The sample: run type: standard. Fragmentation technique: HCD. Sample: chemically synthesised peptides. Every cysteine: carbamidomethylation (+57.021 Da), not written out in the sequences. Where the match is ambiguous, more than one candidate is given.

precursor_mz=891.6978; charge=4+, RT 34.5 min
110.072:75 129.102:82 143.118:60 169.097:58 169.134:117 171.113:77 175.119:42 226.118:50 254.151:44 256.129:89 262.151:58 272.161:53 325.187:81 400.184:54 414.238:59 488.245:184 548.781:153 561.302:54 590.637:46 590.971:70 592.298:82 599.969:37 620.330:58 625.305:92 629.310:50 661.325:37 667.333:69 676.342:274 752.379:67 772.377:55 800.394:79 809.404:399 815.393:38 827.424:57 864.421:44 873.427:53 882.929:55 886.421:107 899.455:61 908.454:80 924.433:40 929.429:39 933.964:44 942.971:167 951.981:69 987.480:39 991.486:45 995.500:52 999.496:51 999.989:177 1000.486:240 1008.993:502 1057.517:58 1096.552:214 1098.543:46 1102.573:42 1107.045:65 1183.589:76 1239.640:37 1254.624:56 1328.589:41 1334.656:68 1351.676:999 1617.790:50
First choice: GITAAFKPTSQHYTNPTSNPVPASPINFHPESR
Probability correct: 0.99
Close rivals: none found
Calculated mass: 3562.7593 Da
Precursor error: +0.8 ppm
Matched intensity: 83%
Measured neutral mass: 3562.762 Da
Residues the ladder does not order: G1-I2, K7-H12, Y13-T14, P16-T17, P30-E31
Peak labels: y1 = 175.12 | y2 = 262.15 | y4 = 488.25 | y5 = 625.31 | y6 = 772.38 | y7 = 886.42 | y8 = 999.50 | y9 = 1096.55 | y9++ = 548.78 | y10 = 1183.59 | y10++ = 592.30 | y11 = 1254.62 | y12 = 1351.68 | y12++ = 676.34 | b2 = 171.11 | b3 = 272.16 | b5 = 414.24 | b6 = 561.30 | b12 = 1239.64 | b12++ = 620.33 | b14++ = 752.38 | b15 = 1617.79 | b15++ = 809.40 | b17++ = 908.45 | b18++ = 951.98 | b19++ = 1008.99 | b20++ = 1057.52 | b21++ = 1107.05 | y12-NH3 = 1334.66 | y12-H2O++ = 667.33 | b3-H2O = 254.15 | b4-H2O = 325.19 | b15-H2O++ = 800.39 | b17-H2O++ = 899.46 | b18-H2O++ = 942.97 | b19-H2O++ = 999.99 | b19-NH3++ = 1000.49 | b21-NH3++ = 1098.54 | a2 = 143.12 | int PA = 169.10 | int PAS = 256.13 | int NPTS = 400.18 | imm. H = 110.07